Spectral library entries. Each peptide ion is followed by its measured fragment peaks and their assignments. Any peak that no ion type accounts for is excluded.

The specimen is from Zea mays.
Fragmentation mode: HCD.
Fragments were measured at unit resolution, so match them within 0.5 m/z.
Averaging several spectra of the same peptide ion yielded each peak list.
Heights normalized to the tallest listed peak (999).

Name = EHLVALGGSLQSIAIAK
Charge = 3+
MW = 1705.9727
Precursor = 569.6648
|| mass || Abund || assignment ||
|| 218.19 || 496 || y2 ||
|| 331.29 || 226 || y3 ||
|| 402.32 || 378 || y4 ||
|| 461.35 || 200 || b4-H2O ||
|| 515.45 || 266 || y5 ||
|| 532.40 || 275 || b5-H2O ||
|| 550.37 || 707 || b5 ||
|| 602.48 || 999 || y6 ||
|| 603.49 || 217 || y6 iso1 ||
|| 663.48 || 622 || b6 ||
|| 713.51 || 666 || y7-NH3 ||
|| 714.50 || 157 || y7-NH3 iso1 ||
|| 730.54 || 844 || y7 ||
|| 843.63 || 175 || y8 ||
|| 846.52 || 534 || b9-H2O ||
|| 847.58 || 159 || b9-H2O iso1 ||
|| 864.54 || 451 || b9 ||
Confidence: almost certain

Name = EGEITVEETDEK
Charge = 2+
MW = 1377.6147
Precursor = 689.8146
|| mass || Abund || assignment ||
|| 147.10 || 232 || y1 ||
|| 169.06 || 383 || b2-H2O ||
|| 187.07 || 353 || b2 ||
|| 276.11 || 240 || y2 ||
|| 288.11 || 151 || a3 ||
|| 298.07 || 350 || b3-H2O ||
|| 316.04 || 569 || b3 ||
|| 391.25 || 175 || y3 ||
|| 411.17 || 127 || b4-H2O ||
|| 474.16 || 112 || y4-H2O ||
|| 475.12 || 320 || y4-NH3 ||
|| 492.20 || 303 || y4 ||
|| 512.21 || 318 || b5-H2O ||
|| 604.18 || 147 || y5-NH3 ||
|| 621.23 || 303 || y5 ||
|| 750.22 || 553 || y6 ||
|| 751.27 || 187 || y6 iso1 ||
|| 849.30 || 645 || y7 ||
|| 850.33 || 279 || y7 iso1 ||
|| 950.38 || 999 || y8 ||
|| 951.37 || 491 || y8 iso1 ||
|| 1063.46 || 292 || y9 ||
|| 1064.50 || 176 || y9 iso1 ||
Confidence: almost certain

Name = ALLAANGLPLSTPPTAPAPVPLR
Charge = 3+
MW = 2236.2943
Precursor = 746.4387
|| mass || Abund || assignment ||
|| 157.16 || 233 || a2 or y1-H2O ||
|| 175.11 || 325 || y1 ||
|| 185.19 || 503 || b2 ||
|| 280.24 || 185 || b3-H2O ||
|| 298.31 || 235 || b3 ||
|| 369.34 || 210 || b4 ||
|| 385.29 || 293 || y3 ||
|| 558.40 || 850 || y11 2+ ||
|| 581.46 || 393 || y5 ||
|| 594.45 || 327 || b7-NH3 ||
|| 611.52 || 173 || b7 ||
|| 652.41 || 183 || y6 or y13 2+ ||
|| 707.51 || 294 || b8-NH3 ||
|| 749.57 || 999 || y7 ||
|| 820.59 || 193 || y8 ||
|| 921.68 || 181 || y9 ||
|| 1018.78 || 457 || y10 ||
|| 1115.75 || 533 || y11 ||
Confidence: almost certain

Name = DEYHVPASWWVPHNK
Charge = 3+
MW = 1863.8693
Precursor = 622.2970
|| mass || Abund || assignment ||
|| 244.20 || 57 || y2-NH3 ||
|| 261.22 || 254 || y2 ||
|| 398.29 || 254 || y3 ||
|| 408.26 || 79 || b3 ||
|| 477.34 || 130 || y4-H2O ||
|| 495.38 || 999 || y4 ||
|| 496.34 || 176 || y4 iso1 ||
|| 545.30 || 487 || b4 ||
|| 546.30 || 99 || b4 iso1 ||
|| 594.40 || 212 || y5 ||
|| 644.36 || 832 || b5 ||
|| 645.37 || 183 || b5 iso1 ||
|| 780.50 || 206 || y6 ||
|| 812.44 || 111 || b7 ||
|| 813.47 || 43 || b7 iso1 ||
|| 881.47 || 121 || b8-H2O ||
|| 882.49 || 39 || b8-H2O iso1 ||
|| 899.47 || 119 || b8 ||
|| 900.42 || 41 || b8 iso1 ||
|| 1067.51 || 138 || b9-H2O ||
|| 1068.55 || 45 || b9-H2O iso1 ||
|| 1085.54 || 143 || b9 ||
Confidence: almost certain